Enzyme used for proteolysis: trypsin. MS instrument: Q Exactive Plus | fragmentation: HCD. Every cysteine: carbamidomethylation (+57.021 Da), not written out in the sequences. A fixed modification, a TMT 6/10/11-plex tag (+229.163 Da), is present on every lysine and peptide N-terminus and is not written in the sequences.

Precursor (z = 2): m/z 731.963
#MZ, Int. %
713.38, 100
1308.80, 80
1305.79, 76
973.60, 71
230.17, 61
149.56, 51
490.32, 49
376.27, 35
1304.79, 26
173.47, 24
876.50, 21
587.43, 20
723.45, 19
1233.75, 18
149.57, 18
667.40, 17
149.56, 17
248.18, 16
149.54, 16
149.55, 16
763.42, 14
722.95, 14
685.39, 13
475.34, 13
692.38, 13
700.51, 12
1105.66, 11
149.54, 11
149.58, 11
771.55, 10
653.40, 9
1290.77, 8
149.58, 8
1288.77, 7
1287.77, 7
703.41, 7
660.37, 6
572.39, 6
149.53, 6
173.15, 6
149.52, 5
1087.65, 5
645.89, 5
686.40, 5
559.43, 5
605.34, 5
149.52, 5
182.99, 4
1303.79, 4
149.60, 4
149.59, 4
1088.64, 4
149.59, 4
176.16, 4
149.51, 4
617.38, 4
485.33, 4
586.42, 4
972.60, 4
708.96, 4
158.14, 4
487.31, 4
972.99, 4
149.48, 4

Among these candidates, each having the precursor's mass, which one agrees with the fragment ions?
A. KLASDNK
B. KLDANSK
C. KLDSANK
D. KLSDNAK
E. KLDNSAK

(A)

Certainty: 0.99
Matched peaks: y1 = 376.27, y2 = 490.32, y3 = 605.34, y4 = 692.38, y5 = 763.42, y6 = 876.50, b1 = 587.43, b2 = 700.51, b3 = 771.55, b5 = 973.60, b5^2+ = 487.31, b6 = 1087.65, a1 = 559.43, parent-H2O^2+ = 722.95, parent-NH3^2+ = 723.45, whole tag = 230.17